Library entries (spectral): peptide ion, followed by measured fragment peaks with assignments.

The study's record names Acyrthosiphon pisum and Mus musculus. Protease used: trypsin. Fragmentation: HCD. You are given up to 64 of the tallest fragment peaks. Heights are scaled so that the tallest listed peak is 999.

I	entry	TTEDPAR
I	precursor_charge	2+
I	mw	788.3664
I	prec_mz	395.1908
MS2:
110.071;120
112.076;83
112.087;19 <imm(R-NH3)>
113.071;18
115.087;23
116.071;25
120.081;16
126.128;90
127.125;171
127.131;189
128.128;344
128.134;207
129.102;49
130.086;365
134.148;198
134.993;26
140.070;19
141.066;38
141.102;22 <int. PA-CO>
157.097;118
158.092;29 <y1-NH3>
159.076;26
169.097;35 <int. PA>
172.108;36
173.129;36
175.108;217 <a2>
175.119;279 <y1>
178.053;41
183.015;43
185.092;111 <b2-H2O>
192.998;17
203.103;140 <b2>
210.025;60
211.009;63
212.041;16
213.087;29 <int. DP>
220.926;19
229.129;24 <y2-NH3>
230.170;30
231.098;30 <int. TE>
231.174;50
239.114;23
242.114;30
246.157;27 <y2>
272.172;35
305.214;30
325.198;44 <y3-H2O>
326.182;118 <y3-NH3>
343.209;999 <y3>
346.125;17 <int. TED>
357.212;28
364.172;22
371.211;17
385.136;17
421.733;26
441.209;25 <y4-NH3>
448.252;16
451.320;35
458.236;136 <y4>
508.766;18
545.305;21
569.268;40 <y5-H2O>
587.279;249 <y5>
688.326;99 <y6>
Assignment confidence: 99%

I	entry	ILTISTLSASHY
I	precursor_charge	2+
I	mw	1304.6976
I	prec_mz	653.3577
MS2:
110.071;914 <imm(H)>
120.081;153
126.128;298
127.125;364
127.131;310
129.102;89
129.132;323
129.138;293
130.135;332
134.148;200
136.076;266 <imm(Y)>
153.102;61
156.077;50
169.134;80
175.119;155
178.053;137
183.149;62
187.144;598 <int. LT-CO>
197.103;48 <int. SH-CO>
197.129;95 <int. LT-H2O>
199.181;999 <a2>
201.123;67 <int. IS>
210.025;110
215.139;308 <int. LT>
225.098;239 <int. SH>
227.139;155
227.176;615 <b2>
230.171;65
282.218;77
284.161;145 <int. TIS-H2O>
284.197;59
301.130;80 <y2-H2O>
302.171;79 <int. TIS>
305.215;100
310.213;420 <b3-H2O>
319.140;629 <y2>
328.223;268 <b3>
355.173;50
383.168;82 <int. SASH>
385.208;76
388.162;54 <y3-H2O>
388.288;74
395.302;81
397.245;55
406.172;361 <y3>
410.231;187
442.230;55
451.320;129
477.210;172 <y4>
546.231;62 <y5-H2O>
564.242;374 <y5>
623.405;50
656.334;82
666.320;91
677.326;193 <y6>
684.331;83
778.373;206 <y7>
829.384;99
847.394;127 <y8-H2O>
865.405;656 <y8>
978.490;182 <y9>
1061.527;81 <y10-H2O>
1079.538;336 <y10>
1192.621;55 <y11>
Assignment confidence: 99%

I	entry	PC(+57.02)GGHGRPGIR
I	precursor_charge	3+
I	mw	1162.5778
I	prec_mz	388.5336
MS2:
110.071;599 <imm(H)>
112.087;127 <imm(R-NH3)>
113.071;70
115.087;292
116.016;46
116.071;98
126.128;70
127.125;124
127.131;132
128.128;144
128.134;190
129.066;233
129.102;258
129.131;263
133.043;131 <imm(C(cam))>
134.148;55
147.077;59
154.086;83
158.092;151 <y1-NH3>
167.093;48 <int. GH-CO>
175.119;721 <y1>
178.053;105
187.108;86
195.088;50 <int. GH>
197.129;74
211.119;51
230.096;139 <a2>
234.099;44
244.075;80
246.156;135
252.109;51 <int. GGH>
272.070;110
305.214;278
328.203;52 <y6^2+>
357.188;105
359.213;46
374.215;235
384.145;65
396.733;57 <y7^2+>
399.212;52
412.141;49 <int. C(+57.02)GGH>
416.731;53 <y8-NH3^2+>
425.247;87 <y8^2+>
439.720;54
442.277;309 <y4>
445.240;98 <y9-NH3^2+>
451.319;70
453.755;490 <y9^2+>
487.298;292
503.754;51
516.251;56
516.745;77
524.763;84
525.257;217 <y10-NH3^2+>
533.770;999 <y10^2+>
548.304;51
562.278;51
595.367;72
625.263;59
638.373;305 <y6-NH3>
647.330;83
704.396;58
864.424;132
892.423;46
Assignment confidence: 99%

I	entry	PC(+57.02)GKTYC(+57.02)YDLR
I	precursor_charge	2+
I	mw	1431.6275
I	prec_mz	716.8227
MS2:
110.049;37
110.071;22
115.087;256
116.016;30
127.050;27
127.125;21
128.134;24
129.102;386
129.131;30
130.618;27
133.043;120 <imm(C(cam))>
136.076;36 <imm(Y)>
156.113;23
158.092;42 <y1-NH3>
167.081;28
171.059;20
175.119;221 <y1>
178.053;66
185.074;22
186.124;120 <int. GK>
210.025;40
218.059;68 <int. C(+57.02)G>
224.103;71
230.096;357 <a2>
258.091;284 <b2>
265.130;38
271.177;59 <y2-NH3>
288.203;999 <y2>
315.112;75 <b3>
324.101;37 <int. YC(+57.02)>
328.144;23
332.139;20
346.154;110 <int. C(+57.02)GK>
386.204;20 <y3-NH3>
403.230;33 <y3>
425.149;24 <int. TYC(+57.02)>
439.128;67 <int. C(+57.02)YD>
443.207;69 <b4>
447.202;47 <int. C(+57.02)GKT>
508.234;48
544.255;28 <b5>
559.769;30 <y8^2+>
566.293;58 <y4>
588.280;27 <y9^2+>
602.192;21 <int. YC(+57.02)YD>
610.266;32
659.289;31 <y10-H2O^2+>
668.295;135 <y10^2+>
709.297;27 <y5-NH3>
726.324;223 <y5>
888.355;38
889.387;448 <y6>
946.409;45
972.425;69 <y7-H2O>
990.435;809 <y7>
1048.387;60
1118.531;157 <y8>
1145.440;41 <b9>
1157.542;32 <y9-H2O>
1158.527;54 <y9-NH3>
1175.552;620 <y9>
1244.573;23
1318.558;40 <y10-NH3>
1335.583;270 <y10>
Assignment confidence: 99%